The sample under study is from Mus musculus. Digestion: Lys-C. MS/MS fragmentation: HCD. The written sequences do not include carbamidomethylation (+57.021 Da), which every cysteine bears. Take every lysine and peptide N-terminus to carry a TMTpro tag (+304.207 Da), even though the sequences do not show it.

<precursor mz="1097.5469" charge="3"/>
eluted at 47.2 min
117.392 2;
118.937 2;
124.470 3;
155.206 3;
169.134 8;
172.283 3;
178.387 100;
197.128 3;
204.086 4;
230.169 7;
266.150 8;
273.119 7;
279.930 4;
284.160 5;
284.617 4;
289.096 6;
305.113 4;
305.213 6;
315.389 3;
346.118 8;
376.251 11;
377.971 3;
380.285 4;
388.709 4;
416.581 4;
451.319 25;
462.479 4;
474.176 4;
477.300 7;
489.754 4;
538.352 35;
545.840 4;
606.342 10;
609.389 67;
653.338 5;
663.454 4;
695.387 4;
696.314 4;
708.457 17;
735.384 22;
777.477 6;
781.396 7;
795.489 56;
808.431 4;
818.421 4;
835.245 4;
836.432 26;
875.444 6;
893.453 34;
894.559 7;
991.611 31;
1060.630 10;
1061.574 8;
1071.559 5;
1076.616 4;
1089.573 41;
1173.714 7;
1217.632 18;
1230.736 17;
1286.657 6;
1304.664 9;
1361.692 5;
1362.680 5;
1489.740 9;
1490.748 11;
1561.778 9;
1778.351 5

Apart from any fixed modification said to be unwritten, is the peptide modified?
Yes. The peptide carries the following: phosphorylation on S19.

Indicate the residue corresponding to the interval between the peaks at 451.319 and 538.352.
That is a gap of 87.033, so it matches serine (S) (residue mass 87.032).

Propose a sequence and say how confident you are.
ATEETGPVQSGQANCQGLS[+79.9663]PVSVASK
Estimated probability: 99%

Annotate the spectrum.
169.134 [PV-CO internal], 197.128 [PV internal], 266.150 [PVS-H2O internal], 273.119 [QSG internal], 284.160 [PVS internal], 289.096 [CQ internal], 305.213 [cleaved tag], 346.118 [ANC internal], 376.251 [b1], 451.319 [y1], 474.176 [QANC internal], 477.300 [b2], 538.352 [y2], 606.342 [b3], 609.389 [y3], 708.457 [y4], 735.384 [b4], 777.477 [y5-H2O], 795.489 [y5], 808.431 [a5], 818.421 [b5-H2O], 836.432 [b5], 875.444 [b6-H2O], 893.453 [b6], 894.559 [y6], 991.611 [y7], 1060.630 [y8-H3PO4], 1061.574 [a8], 1071.559 [b8-H2O], 1089.573 [b8], 1173.714 [y9-H3PO4], 1217.632 [b9], 1230.736 [y10-H3PO4], 1286.657 [b10-H2O], 1304.664 [b10], 1361.692 [b11], 1362.680 [b11 13C], 1489.740 [b12], 1490.748 [b12 13C]

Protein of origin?
Zinc finger transcription factor Trps1 (Trps1, Q925H1), residues 160 to 185.

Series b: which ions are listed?
b1, b2, b3, b4, b5, b6, b8, b9, b10, b11 and b12.

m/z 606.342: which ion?
The identity of the m/z 606.342 peak is b3: the first 3 residues (ATE), charge 1+.